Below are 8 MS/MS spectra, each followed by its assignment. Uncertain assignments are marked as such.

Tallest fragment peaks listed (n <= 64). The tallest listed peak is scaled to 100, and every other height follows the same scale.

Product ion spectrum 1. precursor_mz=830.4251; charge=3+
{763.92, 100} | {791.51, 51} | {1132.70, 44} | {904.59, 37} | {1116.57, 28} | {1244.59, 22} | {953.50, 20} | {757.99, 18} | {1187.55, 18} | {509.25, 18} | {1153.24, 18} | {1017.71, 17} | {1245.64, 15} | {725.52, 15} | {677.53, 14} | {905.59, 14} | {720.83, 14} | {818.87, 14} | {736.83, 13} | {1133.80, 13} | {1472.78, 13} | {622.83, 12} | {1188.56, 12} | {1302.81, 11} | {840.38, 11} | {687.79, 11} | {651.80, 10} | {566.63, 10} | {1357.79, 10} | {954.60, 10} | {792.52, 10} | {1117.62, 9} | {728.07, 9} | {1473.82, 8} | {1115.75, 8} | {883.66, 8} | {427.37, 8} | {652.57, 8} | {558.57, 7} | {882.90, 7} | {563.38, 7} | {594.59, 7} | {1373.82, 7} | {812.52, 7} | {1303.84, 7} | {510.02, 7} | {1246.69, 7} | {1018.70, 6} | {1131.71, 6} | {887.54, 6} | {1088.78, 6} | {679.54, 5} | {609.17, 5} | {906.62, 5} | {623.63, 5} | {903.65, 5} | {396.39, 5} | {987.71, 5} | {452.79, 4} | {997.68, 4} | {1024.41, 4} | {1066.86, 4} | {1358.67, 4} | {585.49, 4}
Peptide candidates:
1. AEER(+10)NDDLYAGIDLINNK(+8)LER(+10) (confident, 99%)
Peak identities: 396.39 = y6++, 427.37 = y3, 563.38 = y4, 585.49 = b10-H2O++, 594.59 = b10++, 622.83 = b11++, 651.80 = y11++, 677.53 = y5, 679.54 = b12++, 687.79 = y12++, 728.07 = b13-H2O++, 736.83 = b13++, 763.92 = y19+++, 791.51 = y6, 792.52 = y6 M+1, 840.38 = b7, 882.90 = y15++, 887.54 = y7-NH3, 904.59 = y7, 905.59 = y7 M+1, 953.50 = b8, 954.60 = b8 M+1, 997.68 = y17++, 1017.71 = y8, 1018.70 = y8 M+1, 1088.78 = b19++, 1115.75 = y9-NH3, 1116.57 = b9, 1117.62 = b9 M+1, 1132.70 = y9, 1133.80 = y9 M+1, 1153.24 = b20++, 1187.55 = b10, 1188.56 = b10 M+1, 1244.59 = b11, 1245.64 = b11 M+1, 1302.81 = y11, 1303.84 = y11 M+1, 1357.79 = b12, 1358.67 = b12 M+1, 1373.82 = y12, 1472.78 = b13, 1473.82 = b13 M+1

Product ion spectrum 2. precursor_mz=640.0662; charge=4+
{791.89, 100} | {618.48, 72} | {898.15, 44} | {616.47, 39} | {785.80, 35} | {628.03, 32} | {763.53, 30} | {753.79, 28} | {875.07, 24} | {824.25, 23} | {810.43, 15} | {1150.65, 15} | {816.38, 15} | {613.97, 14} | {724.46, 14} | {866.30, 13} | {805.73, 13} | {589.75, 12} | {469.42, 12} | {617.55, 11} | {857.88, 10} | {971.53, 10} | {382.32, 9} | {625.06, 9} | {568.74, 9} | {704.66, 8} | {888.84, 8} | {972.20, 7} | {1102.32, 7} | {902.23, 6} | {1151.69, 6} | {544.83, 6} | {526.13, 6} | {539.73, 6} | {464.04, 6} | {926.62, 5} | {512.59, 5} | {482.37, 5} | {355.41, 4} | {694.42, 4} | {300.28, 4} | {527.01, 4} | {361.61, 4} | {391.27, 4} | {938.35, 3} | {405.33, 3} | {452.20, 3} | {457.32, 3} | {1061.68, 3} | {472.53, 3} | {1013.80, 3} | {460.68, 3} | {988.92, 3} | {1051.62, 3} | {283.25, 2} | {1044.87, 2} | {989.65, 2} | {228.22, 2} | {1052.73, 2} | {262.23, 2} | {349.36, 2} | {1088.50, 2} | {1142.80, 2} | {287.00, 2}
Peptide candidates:
1. SPDSGHEVELVK(+8)EESYFFNISK(+8) (confident, 99%)
Peak identities: 300.28 = b3, 355.41 = y3, 382.32 = y6++, 405.33 = b8++, 469.42 = y4, 616.47 = y5, 617.55 = y5 M+1, 704.66 = y11++, 724.46 = y18+++, 753.79 = y19+++ or y12++, 763.53 = y6, 791.89 = y20+++, 810.43 = y13++, 816.38 = b15++, 824.25 = y21+++, 866.30 = y14-H2O++, 875.07 = y14++, 898.15 = b16++, 926.62 = y7, 938.35 = b9, 971.53 = b17++, 1013.80 = y8, 1051.62 = b10, 1052.73 = b10 M+1, 1102.32 = b19++, 1150.65 = b11, 1151.69 = b11 M+1

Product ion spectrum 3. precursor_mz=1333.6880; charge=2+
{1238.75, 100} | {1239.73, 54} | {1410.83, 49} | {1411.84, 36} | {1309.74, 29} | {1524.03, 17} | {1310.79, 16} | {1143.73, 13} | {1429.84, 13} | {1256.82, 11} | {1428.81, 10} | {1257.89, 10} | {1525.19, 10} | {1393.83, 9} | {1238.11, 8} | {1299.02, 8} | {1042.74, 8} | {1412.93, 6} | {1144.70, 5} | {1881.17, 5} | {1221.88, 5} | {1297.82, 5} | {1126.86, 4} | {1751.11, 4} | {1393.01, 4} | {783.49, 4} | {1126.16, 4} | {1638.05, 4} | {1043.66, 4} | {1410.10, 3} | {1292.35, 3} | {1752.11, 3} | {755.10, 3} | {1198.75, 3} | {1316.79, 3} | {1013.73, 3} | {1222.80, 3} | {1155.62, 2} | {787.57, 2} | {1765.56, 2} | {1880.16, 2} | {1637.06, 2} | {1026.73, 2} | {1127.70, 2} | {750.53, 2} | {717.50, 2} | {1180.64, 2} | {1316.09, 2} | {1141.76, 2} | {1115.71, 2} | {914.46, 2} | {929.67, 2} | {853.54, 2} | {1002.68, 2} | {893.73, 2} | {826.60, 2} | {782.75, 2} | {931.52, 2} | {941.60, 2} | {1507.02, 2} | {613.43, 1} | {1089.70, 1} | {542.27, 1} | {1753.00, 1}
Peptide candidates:
1. IVDVMTQENLITAPVNTTLEEAEK(+8) (probable, 90%)
Peak identities: 613.43 = y5, 787.57 = b7, 1013.73 = b9-NH3, 1042.74 = y9, 1043.66 = y9 M+1, 1141.76 = y10, 1143.73 = b10, 1144.70 = b10 M+1, 1221.88 = y11-NH3, 1222.80 = y11-NH3 M+1, 1238.75 = y11, 1239.73 = y11 M+1, 1256.82 = b11, 1257.89 = b11 M+1, 1309.74 = y12, 1310.79 = y12 M+1, 1393.83 = y13-NH3, 1410.83 = y13, 1411.84 = y13 M+1, 1428.81 = b13, 1524.03 = y14, 1525.19 = y14 M+1, 1637.06 = y15, 1751.11 = y16, 1752.11 = y16 M+1, 1880.16 = y17

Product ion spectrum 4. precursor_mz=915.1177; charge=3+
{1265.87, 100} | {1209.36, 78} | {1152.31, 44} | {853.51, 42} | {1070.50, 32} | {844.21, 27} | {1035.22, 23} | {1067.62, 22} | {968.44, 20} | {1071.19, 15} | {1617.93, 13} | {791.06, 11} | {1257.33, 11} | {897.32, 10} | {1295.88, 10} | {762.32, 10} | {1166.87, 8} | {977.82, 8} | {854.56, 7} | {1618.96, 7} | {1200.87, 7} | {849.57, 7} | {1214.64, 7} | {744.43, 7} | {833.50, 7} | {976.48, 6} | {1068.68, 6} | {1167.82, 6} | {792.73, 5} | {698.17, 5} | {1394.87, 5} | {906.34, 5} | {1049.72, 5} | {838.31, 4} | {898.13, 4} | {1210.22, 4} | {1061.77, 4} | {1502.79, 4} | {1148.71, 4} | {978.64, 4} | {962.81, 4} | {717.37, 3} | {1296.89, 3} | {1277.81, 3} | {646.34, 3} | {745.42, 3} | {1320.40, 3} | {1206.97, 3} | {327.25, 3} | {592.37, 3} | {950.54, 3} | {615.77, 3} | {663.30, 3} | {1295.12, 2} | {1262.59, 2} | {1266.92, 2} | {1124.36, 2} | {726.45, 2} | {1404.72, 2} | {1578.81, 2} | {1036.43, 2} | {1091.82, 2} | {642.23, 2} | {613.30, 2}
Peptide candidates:
1. NVLNYANEQLDEQNK(+8)VTSIDEYK(+8) (confident, 99%)
Peak identities: 327.25 = b3, 744.43 = y6-H2O, 762.32 = y6, 844.21 = y21+++, 849.57 = y14++, 1035.22 = y17++ or b18++, 1070.50 = y18++, 1091.82 = b19++, 1152.31 = y19++, 1209.36 = y20++, 1265.87 = y21++, 1295.12 = b22++

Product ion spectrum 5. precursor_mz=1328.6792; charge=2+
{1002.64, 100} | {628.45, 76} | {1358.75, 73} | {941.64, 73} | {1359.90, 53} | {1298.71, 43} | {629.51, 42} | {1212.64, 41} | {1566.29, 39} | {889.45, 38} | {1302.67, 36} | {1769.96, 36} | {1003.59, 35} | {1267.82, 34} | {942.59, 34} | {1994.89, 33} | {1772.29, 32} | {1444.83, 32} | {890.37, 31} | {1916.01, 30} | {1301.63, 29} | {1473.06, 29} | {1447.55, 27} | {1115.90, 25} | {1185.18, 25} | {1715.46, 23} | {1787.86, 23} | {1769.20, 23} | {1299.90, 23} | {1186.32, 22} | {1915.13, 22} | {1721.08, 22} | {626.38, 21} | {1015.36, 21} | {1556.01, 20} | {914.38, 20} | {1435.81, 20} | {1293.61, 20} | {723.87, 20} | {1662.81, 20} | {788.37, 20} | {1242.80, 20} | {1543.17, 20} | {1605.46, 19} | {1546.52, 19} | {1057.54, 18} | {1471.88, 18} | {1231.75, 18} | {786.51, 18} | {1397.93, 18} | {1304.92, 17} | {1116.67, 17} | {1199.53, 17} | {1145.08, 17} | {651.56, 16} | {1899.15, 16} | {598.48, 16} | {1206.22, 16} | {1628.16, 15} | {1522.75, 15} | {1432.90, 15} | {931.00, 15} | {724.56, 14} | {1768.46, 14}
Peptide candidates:
1. (+26)-ELFNVIQADEIGADIITC(cam)PADVVK (possible, 40%)
Peak identities: 628.45 = y6, 651.56 = y12++, 724.56 = b6-H2O, 788.37 = y7, 889.45 = y8, 941.64 = b8, 942.59 = b8 M+1, 1002.64 = y9, 1003.59 = y9 M+1, 1115.90 = y10, 1298.71 = b11, 1299.90 = b11 M+1, 1301.63 = y12, 1358.75 = y13, 1359.90 = y13 M+1, 1471.88 = y14, 1915.13 = y18, 1916.01 = y18 M+1

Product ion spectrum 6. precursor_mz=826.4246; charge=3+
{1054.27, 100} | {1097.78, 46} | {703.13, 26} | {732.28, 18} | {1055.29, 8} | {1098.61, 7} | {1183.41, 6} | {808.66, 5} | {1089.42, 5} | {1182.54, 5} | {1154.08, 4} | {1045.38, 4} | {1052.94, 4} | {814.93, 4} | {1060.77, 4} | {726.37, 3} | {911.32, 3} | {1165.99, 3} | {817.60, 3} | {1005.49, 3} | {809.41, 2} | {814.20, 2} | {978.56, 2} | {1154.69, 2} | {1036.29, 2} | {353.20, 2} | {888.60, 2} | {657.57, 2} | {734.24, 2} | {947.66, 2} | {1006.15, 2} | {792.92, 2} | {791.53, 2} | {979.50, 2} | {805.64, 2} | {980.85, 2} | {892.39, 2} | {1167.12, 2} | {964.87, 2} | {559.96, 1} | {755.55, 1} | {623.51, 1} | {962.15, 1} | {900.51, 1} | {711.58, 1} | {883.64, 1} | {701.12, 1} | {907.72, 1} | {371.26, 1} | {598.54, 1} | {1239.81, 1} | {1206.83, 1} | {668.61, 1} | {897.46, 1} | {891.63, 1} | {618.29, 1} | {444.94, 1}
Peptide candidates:
1. LGISPSTYNIWENNPEMIK(+8)PR(+10) (confident, 99%)
Peak identities: 353.20 = b4-H2O, 703.13 = y17+++, 732.28 = y18+++, 888.60 = y7, 911.32 = y14++, 1005.49 = y16++, 1054.27 = y17++, 1097.78 = y18++, 1154.08 = y19++, 1182.54 = y20++

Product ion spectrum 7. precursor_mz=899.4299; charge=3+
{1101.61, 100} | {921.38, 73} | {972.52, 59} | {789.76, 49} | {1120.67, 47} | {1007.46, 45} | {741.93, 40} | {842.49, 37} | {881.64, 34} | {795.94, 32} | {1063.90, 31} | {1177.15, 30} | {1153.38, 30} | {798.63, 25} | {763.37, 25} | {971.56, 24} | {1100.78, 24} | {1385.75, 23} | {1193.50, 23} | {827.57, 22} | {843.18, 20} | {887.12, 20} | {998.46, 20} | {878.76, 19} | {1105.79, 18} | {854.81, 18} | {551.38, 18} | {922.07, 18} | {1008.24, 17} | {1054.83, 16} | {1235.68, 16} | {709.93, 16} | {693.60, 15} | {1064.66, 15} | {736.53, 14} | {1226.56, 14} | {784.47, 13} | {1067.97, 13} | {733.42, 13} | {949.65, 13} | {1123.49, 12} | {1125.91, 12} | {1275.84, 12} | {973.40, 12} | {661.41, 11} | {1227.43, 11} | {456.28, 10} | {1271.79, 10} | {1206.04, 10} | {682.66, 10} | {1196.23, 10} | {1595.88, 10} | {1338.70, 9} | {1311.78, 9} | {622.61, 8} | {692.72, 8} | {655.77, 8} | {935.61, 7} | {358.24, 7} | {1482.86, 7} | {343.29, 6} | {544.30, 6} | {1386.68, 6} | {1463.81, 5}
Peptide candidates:
1. EGVVAVDHMFEGNPIPVNYNMMPK(+8) (possible, 60%)
Peak identities: 456.28 = b5, 551.38 = y9++, 693.60 = b13++, 741.93 = y13++ or b14++, 1101.61 = y9, 1120.67 = y19++, 1206.04 = y21++, 1271.79 = b23++, 1311.78 = y11, 1385.75 = b13, 1386.68 = b13 M+1, 1595.88 = b15

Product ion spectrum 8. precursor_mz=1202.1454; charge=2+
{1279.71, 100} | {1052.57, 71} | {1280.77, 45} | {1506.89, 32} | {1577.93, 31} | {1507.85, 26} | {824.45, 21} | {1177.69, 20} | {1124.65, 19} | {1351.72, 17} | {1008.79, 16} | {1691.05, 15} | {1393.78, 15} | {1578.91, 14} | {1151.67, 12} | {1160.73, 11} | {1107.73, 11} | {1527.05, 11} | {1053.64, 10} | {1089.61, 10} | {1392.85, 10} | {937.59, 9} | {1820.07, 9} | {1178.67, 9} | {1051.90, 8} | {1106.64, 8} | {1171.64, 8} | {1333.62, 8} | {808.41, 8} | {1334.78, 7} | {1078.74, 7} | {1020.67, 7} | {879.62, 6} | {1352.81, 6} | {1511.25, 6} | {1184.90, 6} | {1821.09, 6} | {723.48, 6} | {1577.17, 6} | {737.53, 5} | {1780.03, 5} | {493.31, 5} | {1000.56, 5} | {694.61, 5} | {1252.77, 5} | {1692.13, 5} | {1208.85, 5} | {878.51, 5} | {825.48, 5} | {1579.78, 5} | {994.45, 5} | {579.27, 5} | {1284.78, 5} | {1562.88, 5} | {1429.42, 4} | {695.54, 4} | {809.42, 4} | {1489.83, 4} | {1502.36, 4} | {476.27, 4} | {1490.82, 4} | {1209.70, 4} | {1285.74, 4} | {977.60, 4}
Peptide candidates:
1. GGSVSPVELANIAGVDITTEQPLK(+8) (confident, 99%)
Peak identities: 476.27 = y4-NH3, 493.31 = y4, 723.48 = y6, 808.41 = b9-H2O, 824.45 = y7, 825.48 = y7 M+1, 879.62 = b10-H2O, 937.59 = y8, 994.45 = b11-NH3, 1008.79 = y19++, 1052.57 = y9, 1053.64 = y9 M+1, 1106.64 = b12-H2O, 1107.73 = b12-NH3, 1124.65 = b12, 1151.67 = y10, 1177.69 = b13-H2O, 1208.85 = y11, 1209.70 = y11 M+1, 1252.77 = b14, 1279.71 = y12, 1280.77 = y12 M+1, 1351.72 = b15, 1352.81 = b15 M+1, 1392.85 = y13, 1489.83 = y14-NH3, 1490.82 = y14-NH3 M+1, 1506.89 = y14, 1507.85 = y14 M+1, 1562.88 = b17-NH3, 1577.93 = y15, 1578.91 = y15 M+1, 1691.05 = y16, 1692.13 = y16 M+1, 1820.07 = y17, 1821.09 = y17 M+1

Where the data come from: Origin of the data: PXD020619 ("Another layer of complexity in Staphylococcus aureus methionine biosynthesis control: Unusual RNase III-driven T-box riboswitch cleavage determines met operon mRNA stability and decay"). Species of origin: Staphylococcus aureus subsp. aureus str. Newman. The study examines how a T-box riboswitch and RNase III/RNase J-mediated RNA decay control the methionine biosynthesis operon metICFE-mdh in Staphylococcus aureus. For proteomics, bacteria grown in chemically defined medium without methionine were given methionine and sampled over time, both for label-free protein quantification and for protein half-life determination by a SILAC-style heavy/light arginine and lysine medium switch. The protease here was trypsin. Fragment masses are of low resolution, good to about 0.5 m/z.